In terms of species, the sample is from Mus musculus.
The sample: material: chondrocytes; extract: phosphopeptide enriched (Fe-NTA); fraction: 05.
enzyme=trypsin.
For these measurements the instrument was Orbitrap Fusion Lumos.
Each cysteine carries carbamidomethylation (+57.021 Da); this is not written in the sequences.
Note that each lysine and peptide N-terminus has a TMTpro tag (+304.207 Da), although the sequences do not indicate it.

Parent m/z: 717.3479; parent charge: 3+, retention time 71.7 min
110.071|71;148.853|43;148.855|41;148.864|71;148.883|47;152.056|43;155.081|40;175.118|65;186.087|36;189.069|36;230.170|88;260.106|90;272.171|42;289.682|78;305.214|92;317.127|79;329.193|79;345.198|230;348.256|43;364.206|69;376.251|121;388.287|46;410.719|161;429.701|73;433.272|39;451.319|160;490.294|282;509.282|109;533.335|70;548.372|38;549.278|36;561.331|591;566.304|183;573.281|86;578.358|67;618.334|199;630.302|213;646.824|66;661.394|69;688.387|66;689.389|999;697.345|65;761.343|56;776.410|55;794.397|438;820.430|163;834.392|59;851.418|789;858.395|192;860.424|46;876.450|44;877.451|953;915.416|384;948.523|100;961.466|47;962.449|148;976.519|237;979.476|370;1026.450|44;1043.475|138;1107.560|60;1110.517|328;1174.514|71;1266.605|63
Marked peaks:
  175.118 y(1) +R
  272.171 y(2) +P
  329.193 y(3) +G
  573.281 y(5) +PM(ox)
  630.302 y(6) +G
  761.343 y(7) +M
  858.395 y(8) +P
  429.701 y(8)++
  915.416 y(9) +G
  1043.475 y(10) +Q
  1174.514 y(11) +M
  376.251 b(1) +A
  433.272 b(2) +G
  490.294 b(3) +G
  561.331 b(4) +A
  689.389 b(5) +Q
  820.430 b(6) +M
  877.451 b(7) +G
  976.519 b(8) +V
  1107.560 b(9) +M
  509.282 y(5)-CH4SO
  566.304 y(6)-CH4SO
  697.345 y(7)-CH4SO
  794.397 y(8)-CH4SO
  851.418 y(9)-CH4SO
  979.476 y(10)-CH4SO
  1026.450 y(10)-NH3
  1110.517 y(11)-CH4SO
  1266.605 y(13)-CH4SO
  860.424 b(7)-NH3
  348.256 a(1)
  533.335 a(4)
  661.394 a(5)
  948.523 a(8)
  155.081 internal GP
  186.087 internal QG
  189.069 internal MG
  260.106 internal QM
  317.127 internal QMG
  305.214 cleaved tag
Likeliest peptide: AGGAQMGVMQGPMGPM(ox)GPR (high, 99%)
PTMs: oxidation on M16
Formula: C82[13C]7H149N25[15N]2O26S4
Calculated mass: 2149.0225 Da
Explained intensity: 80%
Bonds covered: 17 of 18
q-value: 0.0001
Source protein: Collagen alpha-1(II) chain (Col2a1, P28481)
Species: Mus musculus
Neutral mass: 2149.022 Da
Residues whose order the peaks leave open: P15-M16